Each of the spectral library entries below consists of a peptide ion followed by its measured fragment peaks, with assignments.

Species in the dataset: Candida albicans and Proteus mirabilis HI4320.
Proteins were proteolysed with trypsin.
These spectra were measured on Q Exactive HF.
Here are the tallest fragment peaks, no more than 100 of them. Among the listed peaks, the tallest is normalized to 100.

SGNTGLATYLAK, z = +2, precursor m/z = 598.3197
120.081 = 8
129.103 = 11 (y1-H2O)
130.086 = 7 (y1-NH3)
136.076 = 10 (imm Y)
138.066 = 7
143.118 = 10
143.727 = 2
145.061 = 10 (b2)
147.113 = 11 (y1)
155.118 = 4
158.092 = 4
166.062 = 3
171.077 = 3
171.113 = 3
172.071 = 3
173.127 = 3
175.119 = 15
178.134 = 32
185.129 = 3
187.145 = 14
189.444 = 2
200.140 = 9 (y2-H2O)
201.123 = 6 (y2-NH3)
201.651 = 2
206.128 = 8
209.103 = 3
214.081 = 3
215.139 = 5
216.098 = 5
217.151 = 3
217.172 = 4
218.149 = 12 (y2)
223.155 = 100
226.120 = 2
228.135 = 5
230.077 = 3
234.146 = 3
241.092 = 4 (b3-H2O)
246.980 = 2
251.151 = 28
254.147 = 3
255.106 = 3
259.103 = 6 (b3)
265.120 = 5
272.135 = 5
302.794 = 3
315.167 = 3
318.147 = 6
325.188 = 3
331.235 = 9 (y3)
341.185 = 2
343.161 = 5
346.225 = 18
373.223 = 3
378.202 = 2
402.245 = 19
449.235 = 4
474.265 = 5
494.301 = 7 (y4)
543.278 = 4
595.346 = 6 (y5)
607.284 = 3
631.313 = 4
640.346 = 6
666.386 = 6 (y6)
704.338 = 3
744.386 = 4
779.467 = 3 (y7)
831.429 = 17
836.487 = 7 (y8)
837.508 = 3
927.504 = 6
937.538 = 4 (y9)
944.516 = 40
1057.596 = 10
Confidence in the match: confident

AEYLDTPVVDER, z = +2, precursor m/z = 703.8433
120.081 = 6
129.065 = 2
129.102 = 10
130.086 = 3
136.076 = 100 (imm Y)
141.066 = 3
147.112 = 3
149.075 = 21
155.082 = 6
159.112 = 2
169.134 = 5 (internal-PV-CO)
173.092 = 23 (a2)
173.127 = 3
175.119 = 23 (y1)
181.097 = 3
183.113 = 2
187.071 = 7
187.108 = 4
197.128 = 7 (internal-PV)
200.140 = 4
201.088 = 40 (b2)
201.123 = 5 (internal-LD-CO)
202.086 = 2
206.813 = 2
212.104 = 3
215.138 = 2
217.080 = 3 (internal-DT)
228.134 = 4
229.093 = 3
229.116 = 4 (internal-LD)
232.111 = 2
232.139 = 2
240.136 = 2
243.079 = 8
244.165 = 7
249.160 = 25 (internal-YL-CO)
255.145 = 2
260.106 = 41
270.110 = 2
277.155 = 8 (internal-YL)
283.364 = 2
300.154 = 4
302.791 = 4
304.162 = 52 (y2)
316.117 = 2
319.128 = 4
336.155 = 2 (a3)
359.177 = 6
364.151 = 15 (b3)
392.181 = 6 (internal-YLD)
402.246 = 7
404.161 = 3
411.173 = 2
419.189 = 4 (y3)
428.202 = 3
432.223 = 2
513.277 = 3
518.254 = 3 (y4)
568.265 = 2
611.346 = 9
617.322 = 4 (y5)
631.350 = 3
640.343 = 4
714.378 = 35 (y6)
732.407 = 11
733.389 = 4
771.393 = 7
798.392 = 3 (y7-NH3)
815.426 = 24 (y7)
861.445 = 12
886.426 = 3
912.446 = 5 (y8-H2O)
918.437 = 3
930.450 = 29 (y8)
960.507 = 6
1029.519 = 3
1030.506 = 3
1043.539 = 11 (y9)
1047.544 = 18
1050.537 = 2
1146.612 = 15
1206.601 = 5 (y10)
Confidence in the match: confident

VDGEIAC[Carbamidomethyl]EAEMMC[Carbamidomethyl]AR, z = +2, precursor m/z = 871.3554
120.081 = 44
129.103 = 30
133.042 = 26 (imm C(cam))
136.076 = 47
169.098 = 27
173.129 = 19
175.119 = 65 (y1)
181.059 = 20
187.072 = 58 (internal-GE)
197.129 = 23
201.086 = 20 (internal-EA)
212.709 = 22
215.103 = 56 (b2)
218.660 = 37
226.082 = 22
232.075 = 23 (internal-AC[Carbamidomethyl])
243.135 = 20 (internal-EI)
244.092 = 29
272.124 = 70 (b3)
300.156 = 34 (internal-GEI)
302.098 = 100 (internal-DGE)
311.599 = 22
355.164 = 36
373.176 = 40
383.154 = 21 (b4-H2O)
389.159 = 23 (y3-NH3)
401.166 = 66 (b4)
406.189 = 31 (y3)
415.183 = 29 (internal-DGEI)
537.224 = 32 (y4)
643.356 = 31
668.271 = 47 (y5)
797.315 = 22 (y6)
868.342 = 63 (y7)
977.402 = 20
997.384 = 40 (y8)
1157.407 = 62 (y9)
1228.449 = 87 (y10)
1341.532 = 35 (y11)
Confidence in the match: confident

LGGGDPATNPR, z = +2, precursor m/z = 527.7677
127.050 = 2
129.103 = 2
136.076 = 1
141.102 = 3 (internal-PA-CO)
143.118 = 6 (a2)
147.113 = 1
155.118 = 1
158.092 = 2 (y1-NH3)
169.097 = 4 (internal-PA)
171.113 = 15 (b2)
172.072 = 6 (internal-GGG)
173.055 = 1 (internal-GD)
175.119 = 5 (y1)
183.113 = 4
212.139 = 2
215.115 = 2
228.134 = 4 (b3)
230.077 = 5 (internal-GGD)
240.134 = 1
252.135 = 1 (internal-PAT-H2O)
255.145 = 8 (y2-NH3)
257.161 = 2 (a4)
270.145 = 1 (internal-PAT)
272.172 = 11 (y2)
285.156 = 2 (b4)
287.099 = 15 (internal-GGGD)
319.175 = 2 (y6-H2O++)
328.178 = 5 (y6++)
354.178 = 1
366.178 = 2
369.189 = 4 (y3-NH3)
372.188 = 2 (a5)
382.174 = 1 (b5-H2O)
384.190 = 4 (internal-PATN)
386.215 = 4 (y3)
400.183 = 5 (b5)
487.263 = 12 (y4)
499.319 = 3
558.300 = 13 (y5)
611.330 = 2
637.344 = 2 (y6-H2O)
638.330 = 4 (y6-NH3)
655.353 = 100 (y6)
770.382 = 2 (y7)
827.404 = 2 (y8)
884.423 = 6 (y9)
941.444 = 15 (y10)
Confidence in the match: confident

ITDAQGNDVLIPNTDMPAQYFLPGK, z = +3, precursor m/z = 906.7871
120.081 = 20 (imm F)
129.102 = 28 (y1-H2O)
130.087 = 18 (y1-NH3)
136.076 = 39 (imm Y)
141.102 = 7
145.097 = 5
147.113 = 35 (y1)
155.082 = 4
167.082 = 8
169.097 = 8
173.092 = 14
183.113 = 18
184.107 = 7
185.165 = 6
186.124 = 9 (y2-H2O)
187.144 = 8 (a2)
197.129 = 7 (b2-H2O)
200.104 = 4
200.140 = 9
201.087 = 6
204.135 = 23 (y2)
205.098 = 11
211.108 = 18
212.103 = 31
213.159 = 7
215.139 = 11 (b2)
216.099 = 8
217.082 = 5
228.134 = 86
242.150 = 5
249.160 = 13
250.119 = 14
259.093 = 5
268.166 = 4 (internal-LPG)
276.134 = 17
277.155 = 5
278.115 = 8
278.154 = 15
283.177 = 7 (y3-H2O)
287.100 = 5 (internal-GND)
292.130 = 6
295.142 = 4 (internal-PNT-H2O)
297.155 = 30 (internal-PAQ)
301.187 = 100 (y3)
302.135 = 5
313.151 = 16 (internal-PNT)
330.171 = 5 (b3)
346.176 = 15
360.192 = 4
361.226 = 6
365.187 = 11
369.143 = 4
378.204 = 5
391.199 = 33
398.132 = 6
401.204 = 7 (b4)
404.193 = 6
410.168 = 9
411.150 = 9
414.273 = 14 (y4)
415.158 = 6 (internal-QGND)
416.175 = 7 (internal-TDAQ)
422.210 = 22
428.178 = 45 (internal-PNTD)
431.179 = 5
432.225 = 6
439.199 = 5 (internal-QYF)
459.262 = 8
460.215 = 11
482.230 = 5
483.221 = 13
497.195 = 6
521.273 = 6
529.265 = 7 (b5)
542.197 = 4
559.217 = 11 (internal-PNTDM)
579.297 = 8
607.289 = 18 (internal-PAQYF)
610.284 = 4
627.308 = 4
652.318 = 10
692.377 = 5
720.374 = 18 (internal-PAQYFL)
724.409 = 6 (y6)
761.362 = 4
797.343 = 5 (b8-H2O)
815.351 = 12 (b8)
855.369 = 5
870.407 = 5
896.419 = 7 (b9-H2O)
897.406 = 7 (b9-NH3)
914.419 = 11 (b9)
993.444 = 6
1010.487 = 4 (b10-NH3)
1020.553 = 23 (y9)
1027.500 = 4 (b10)
1132.515 = 5
1149.519 = 6
1261.564 = 4
1522.711 = 5
Confidence in the match: confident

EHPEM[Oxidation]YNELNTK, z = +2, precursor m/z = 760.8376
129.102 = 31 (y1-H2O)
130.086 = 15 (y1-NH3)
136.076 = 7 (imm Y)
143.117 = 3
147.113 = 19 (y1)
156.076 = 13
158.092 = 4
166.061 = 18
173.128 = 4
175.119 = 28
176.082 = 26
183.149 = 4
188.101 = 4
194.091 = 11
197.127 = 5
199.071 = 4
199.106 = 13
204.076 = 12
216.097 = 4
217.673 = 6
221.079 = 5
221.103 = 85
227.103 = 16
230.150 = 5 (y2-H2O)
235.118 = 4
239.114 = 18 (a2)
248.161 = 20 (y2)
249.098 = 93 (b2-H2O)
250.079 = 27
250.106 = 4
253.179 = 4
261.155 = 5
263.112 = 4
267.108 = 100 (b2)
268.108 = 9
302.837 = 4
310.138 = 7
327.164 = 4
334.176 = 5
341.190 = 4
345.175 = 10 (y3-NH3)
354.146 = 3
357.174 = 6 (internal-NEL)
362.202 = 17 (y3)
374.137 = 15 (internal-PEM[Oxidation])
464.201 = 3
475.198 = 4 (b4-H2O)
475.285 = 12 (y4)
490.191 = 4
497.272 = 6
498.269 = 7
509.208 = 4
537.199 = 7 (internal-PEM[Oxidation]Y)
554.183 = 4
604.324 = 9 (y5)
651.237 = 4
699.259 = 4
716.291 = 4
717.292 = 5
718.360 = 12 (y6)
735.731 = 3
743.355 = 17
780.284 = 7 (internal-PEM[Oxidation]YNE)
789.187 = 4
800.293 = 3
829.364 = 7
881.433 = 8 (y7)
964.470 = 8 (y8-CH4SO)
965.460 = 6
1028.406 = 5
1093.518 = 5 (y9-CH4SO)
1172.569 = 4
1173.558 = 6
1190.564 = 34 (y10-CH4SO)
1254.542 = 13
Confidence in the match: confident